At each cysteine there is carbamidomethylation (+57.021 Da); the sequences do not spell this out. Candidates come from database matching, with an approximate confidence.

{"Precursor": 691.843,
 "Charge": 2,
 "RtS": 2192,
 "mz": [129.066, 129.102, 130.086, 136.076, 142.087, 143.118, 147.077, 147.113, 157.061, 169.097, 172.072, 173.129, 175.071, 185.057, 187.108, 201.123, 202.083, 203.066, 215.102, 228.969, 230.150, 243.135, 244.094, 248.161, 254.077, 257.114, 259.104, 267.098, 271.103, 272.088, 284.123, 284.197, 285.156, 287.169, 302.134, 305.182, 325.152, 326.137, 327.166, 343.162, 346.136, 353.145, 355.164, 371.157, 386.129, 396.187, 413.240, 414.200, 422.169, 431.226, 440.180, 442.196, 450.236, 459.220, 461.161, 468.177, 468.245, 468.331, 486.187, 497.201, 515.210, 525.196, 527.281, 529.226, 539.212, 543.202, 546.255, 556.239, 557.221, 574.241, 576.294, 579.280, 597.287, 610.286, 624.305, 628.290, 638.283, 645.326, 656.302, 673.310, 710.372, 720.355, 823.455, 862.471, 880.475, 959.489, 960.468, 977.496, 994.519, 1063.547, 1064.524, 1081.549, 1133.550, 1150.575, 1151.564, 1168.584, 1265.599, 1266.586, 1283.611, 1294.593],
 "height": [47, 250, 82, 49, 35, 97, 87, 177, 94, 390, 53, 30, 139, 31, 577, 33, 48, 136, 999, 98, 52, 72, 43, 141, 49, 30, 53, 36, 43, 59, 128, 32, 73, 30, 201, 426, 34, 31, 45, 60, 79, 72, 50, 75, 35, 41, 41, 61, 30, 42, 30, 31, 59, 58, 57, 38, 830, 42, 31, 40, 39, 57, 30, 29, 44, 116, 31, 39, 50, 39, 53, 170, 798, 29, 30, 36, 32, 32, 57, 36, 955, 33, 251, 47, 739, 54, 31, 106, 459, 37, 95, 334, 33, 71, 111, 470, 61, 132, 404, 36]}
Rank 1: VDSSNGLIEYGTK
Probability: 0.99
Chemical formula: C59H95N15O23 | Explained intensity: 80% | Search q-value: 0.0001 | Observed mass: 1381.671 Da | Residues whose order the peaks leave open: none
Identified fragments: 215.10 = b2, 710.37 = y6, 468.25 = y4, 597.29 = y5, 880.48 = y8, 187.11 = a2, 1168.58 = y11, 994.52 = y9, 305.18 = y3, 1283.61 = y12, 1081.55 = y10, 823.46 = y7, 129.10 = y1-H2O, 302.13 = b3, 147.11 = y1, 579.28 = y5-H2O, 248.16 = y2, 175.07 = int. SS, 203.07 = int. DS, 1266.59 = y12-NH3, 284.12 = b3-H2O, 543.20 = b6-NH3, 1151.56 = y11-NH3, 977.50 = y9-NH3, 1064.52 = y10-NH3, 157.06 = int. SS-H2O, 147.08 = int. SS-CO, 130.09 = y1-NH3, 346.14 = int. SSNG, 371.16 = b4-H2O, 285.16 = int. NGL, 243.14 = int. IE, 1150.58 = y11-H2O, 1265.60 = y12-H2O, 450.24 = y4-H2O, 259.10 = int. SNG, 172.07 = int. NG, 230.15 = y2-H2O, 136.08 = imm. Y, 202.08 = int. SN, 862.47 = y8-H2O, 413.24 = int. GLIE, 1063.55 = y10-H2O, 673.31 = b7, 284.20 = int. GLI, 486.19 = b5-NH3, 185.06 = int. DS-H2O, 287.17 = y3-H2O

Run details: Recorded for this sample: organism: Metallosphaera javensis; material: whole cells; treatment: none (host monoculture). Protein digestion was performed with trypsin. MS/MS on Orbitrap Exploris 480, fragmentation by HCD.